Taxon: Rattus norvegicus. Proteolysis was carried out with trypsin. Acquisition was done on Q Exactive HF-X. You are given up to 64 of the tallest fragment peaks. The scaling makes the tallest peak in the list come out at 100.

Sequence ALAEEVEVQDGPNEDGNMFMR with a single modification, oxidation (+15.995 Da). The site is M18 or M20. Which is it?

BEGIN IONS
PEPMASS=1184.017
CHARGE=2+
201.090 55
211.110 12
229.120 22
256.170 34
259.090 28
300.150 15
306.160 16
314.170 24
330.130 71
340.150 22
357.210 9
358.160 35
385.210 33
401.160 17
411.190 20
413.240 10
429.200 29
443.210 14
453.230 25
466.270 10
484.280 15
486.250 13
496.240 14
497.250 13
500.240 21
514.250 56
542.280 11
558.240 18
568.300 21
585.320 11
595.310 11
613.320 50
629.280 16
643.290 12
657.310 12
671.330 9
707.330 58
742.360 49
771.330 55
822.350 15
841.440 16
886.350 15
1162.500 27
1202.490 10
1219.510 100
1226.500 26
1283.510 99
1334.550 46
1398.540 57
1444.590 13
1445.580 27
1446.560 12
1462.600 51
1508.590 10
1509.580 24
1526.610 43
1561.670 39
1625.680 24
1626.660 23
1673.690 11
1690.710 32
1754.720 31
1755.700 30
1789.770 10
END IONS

The evidence from y2 at 306.160 and y3 at 453.230 fits M18 and not M20. It sits on M18: ALAEEVEVQDGPNEDGNM(ox)FMR.

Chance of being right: 0.99
Matched peaks:
1283.510,y11
330.130,AEE internal
707.330,y6-CH4SO
1398.540,y12
514.250,b5
771.330,y6
1462.600,y13-CH4SO
613.320,b6
742.360,b7
1334.550,y12-CH4SO
1526.610,y13
1561.670,y14-CH4SO
358.160,EEV internal
256.170,b3
385.210,b4
1690.710,y15-CH4SO
1754.720,y15
429.200,AEEV internal
1162.500,y10-CH4SO
1226.500,y10
453.230,y3
1625.680,y14
1509.580,y13-NH3
314.170,LAE internal
340.150,EEV-H2O internal
841.440,b8
306.160,y2
886.350,y7
496.240,b5-H2O
595.310,b6-H2O
1508.590,y13-H2O